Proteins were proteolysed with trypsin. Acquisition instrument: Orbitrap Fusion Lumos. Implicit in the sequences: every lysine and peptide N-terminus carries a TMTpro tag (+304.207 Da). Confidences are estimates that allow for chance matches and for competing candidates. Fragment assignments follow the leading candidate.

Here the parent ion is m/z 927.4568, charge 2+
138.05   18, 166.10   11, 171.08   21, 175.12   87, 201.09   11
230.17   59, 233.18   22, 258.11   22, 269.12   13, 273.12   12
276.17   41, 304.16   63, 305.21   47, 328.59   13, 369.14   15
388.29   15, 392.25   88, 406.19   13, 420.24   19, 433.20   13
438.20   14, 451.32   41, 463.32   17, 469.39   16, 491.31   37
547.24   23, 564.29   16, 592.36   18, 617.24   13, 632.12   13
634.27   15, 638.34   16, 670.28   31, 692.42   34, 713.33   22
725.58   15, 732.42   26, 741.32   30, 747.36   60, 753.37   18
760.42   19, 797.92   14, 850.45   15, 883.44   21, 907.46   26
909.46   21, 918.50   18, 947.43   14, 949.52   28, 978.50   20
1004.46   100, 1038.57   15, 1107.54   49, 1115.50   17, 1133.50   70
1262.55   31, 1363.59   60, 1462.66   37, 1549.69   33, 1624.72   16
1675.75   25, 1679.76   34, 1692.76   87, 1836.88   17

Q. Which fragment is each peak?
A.
mz,ion
175.12,y1
304.16,y2
433.20,y3
547.24,y4
634.27,y5
747.36,y6
947.43,y8
1004.46,y9
1133.50,y10
1262.55,y11
1363.59,y12
1462.66,y13
392.25,b1
491.31,b2
592.36,b3
850.45,b5
907.46,b6
978.50,b7
1107.54,b8
1115.50,y10-H2O
463.32,a2
201.09,int. AE
258.11,int. Q[+0.9840]GA
305.21,tag ion

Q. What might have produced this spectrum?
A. SVTEQ[+0.9840]GAELSNEER, 0.99

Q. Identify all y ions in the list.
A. y1, y2, y3, y4, y5, y6, y8, y9, y10, y11, y12 and y13.

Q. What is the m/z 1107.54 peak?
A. mz=1107.54; ion=b8; description=the first 8 residues (SVTEQGAE), charge 1+

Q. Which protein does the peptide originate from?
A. 14-3-3 protein zeta/delta (Ywhaz, P63101), residues 28 to 41; the same sequence is also encoded elsewhere (other genes: 1).

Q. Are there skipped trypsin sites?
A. Missed cleavages: none.